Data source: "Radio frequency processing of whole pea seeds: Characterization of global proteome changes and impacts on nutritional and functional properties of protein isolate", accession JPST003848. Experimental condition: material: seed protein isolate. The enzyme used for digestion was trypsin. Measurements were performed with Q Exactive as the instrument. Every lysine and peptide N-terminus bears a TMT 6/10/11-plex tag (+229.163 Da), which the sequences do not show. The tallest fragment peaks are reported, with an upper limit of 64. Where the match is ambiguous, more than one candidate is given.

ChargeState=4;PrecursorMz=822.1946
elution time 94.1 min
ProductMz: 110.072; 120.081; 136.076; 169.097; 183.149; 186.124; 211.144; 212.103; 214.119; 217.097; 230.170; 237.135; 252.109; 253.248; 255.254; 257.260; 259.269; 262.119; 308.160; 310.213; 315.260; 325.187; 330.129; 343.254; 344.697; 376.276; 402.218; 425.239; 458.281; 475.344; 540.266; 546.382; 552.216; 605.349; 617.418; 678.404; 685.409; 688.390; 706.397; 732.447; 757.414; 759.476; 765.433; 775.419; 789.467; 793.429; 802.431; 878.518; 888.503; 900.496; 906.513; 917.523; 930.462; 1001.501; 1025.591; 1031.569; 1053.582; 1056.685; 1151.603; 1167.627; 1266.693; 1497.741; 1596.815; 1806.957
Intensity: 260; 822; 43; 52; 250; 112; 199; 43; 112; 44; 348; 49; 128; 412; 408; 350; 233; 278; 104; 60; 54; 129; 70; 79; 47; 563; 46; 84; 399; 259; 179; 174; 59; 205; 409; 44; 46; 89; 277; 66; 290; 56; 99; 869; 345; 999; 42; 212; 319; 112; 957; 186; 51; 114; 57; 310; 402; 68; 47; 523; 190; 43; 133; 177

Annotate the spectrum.
376.28 [y1 +K]; 475.34 [y2 +V]; 546.38 [y3 +A]; 617.42 [y4 +A]; 732.45 [y5 +D]; 789.47 [y6 +G]; 917.52 [y7 +Q]; 1031.57 [y8 +N]; 1497.74 [y12]; 1596.82 [y13 +V]; 1806.96 [y15 +PI]; 343.25 [b1 +I]; 458.28 [b2 +D]; 605.35 [b3 +F]; 706.40 [b4 +T]; 793.43 [b5 +S]; 906.51 [b6 +I]; 1053.58 [b7 +F]; 1167.63 [b8 +N]; 1266.69 [b9 +V]; 900.50 [y7-17]; 1151.60 [y9-17]; 688.39 [b4-18]; 775.42 [b5-18]; 888.50 [b6-18]; 315.26 [a1]; 678.40 [a4]; 765.43 [a5]; 878.52 [a6]; 1025.59 [a7]; 183.15 [PI-28 internal]; 186.12 [NV-28 internal]; 211.14 [PI internal]; 212.10 [NP internal]; 214.12 [NV internal]; 237.14 [VH internal]; 252.11 [HN internal]; 262.12 [FN internal]; 310.21 [PIV internal]; 325.19 [NPI internal]; 330.13 [VDD internal]; 425.24 [PIVD internal]; 540.27 [PIVDD internal]; 110.07 [immonium H]; 120.08 [immonium F]; 230.17 [cleaved tag]

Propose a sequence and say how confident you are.
* IDFTSIFNVVNPIVDDVHNQGDAAVK	0.99

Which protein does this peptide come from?
Histidinol dehydrogenase, chloroplastic (KIW84_014580, A0A9D5BNL5, Pisum sativum), residues 69 to 94.

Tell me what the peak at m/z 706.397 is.
The annotation at m/z 706.397 is b4, which stands for the first 4 residues (IDFT), charge 1+.